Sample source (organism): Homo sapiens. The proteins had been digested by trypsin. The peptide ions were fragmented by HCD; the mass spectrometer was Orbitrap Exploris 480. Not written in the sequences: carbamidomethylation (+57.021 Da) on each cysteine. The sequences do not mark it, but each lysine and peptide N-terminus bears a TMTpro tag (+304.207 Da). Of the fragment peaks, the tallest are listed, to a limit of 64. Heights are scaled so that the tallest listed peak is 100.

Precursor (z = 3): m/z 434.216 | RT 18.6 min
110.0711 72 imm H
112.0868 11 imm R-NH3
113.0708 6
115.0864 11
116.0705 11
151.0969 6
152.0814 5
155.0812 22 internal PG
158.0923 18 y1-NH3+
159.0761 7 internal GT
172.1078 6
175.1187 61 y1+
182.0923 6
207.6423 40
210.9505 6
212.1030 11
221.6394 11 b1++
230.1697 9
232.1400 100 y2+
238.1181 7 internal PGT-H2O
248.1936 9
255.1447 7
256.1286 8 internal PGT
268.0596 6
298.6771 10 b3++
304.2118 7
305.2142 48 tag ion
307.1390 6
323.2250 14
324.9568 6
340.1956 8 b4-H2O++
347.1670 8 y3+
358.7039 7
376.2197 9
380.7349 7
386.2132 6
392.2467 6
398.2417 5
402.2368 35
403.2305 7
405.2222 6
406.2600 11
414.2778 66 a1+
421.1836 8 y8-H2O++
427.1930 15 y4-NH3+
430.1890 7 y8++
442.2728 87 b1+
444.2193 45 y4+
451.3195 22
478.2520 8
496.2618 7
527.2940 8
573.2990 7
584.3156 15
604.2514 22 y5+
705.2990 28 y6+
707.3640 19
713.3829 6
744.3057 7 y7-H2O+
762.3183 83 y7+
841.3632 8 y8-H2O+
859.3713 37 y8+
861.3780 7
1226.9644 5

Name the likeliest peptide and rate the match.
HPGTCPDGR
Assignment confidence: 0.99

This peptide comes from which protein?
Latent-transforming growth factor beta-binding protein 2 (LTBP2, Q14767), residues 976 to 984.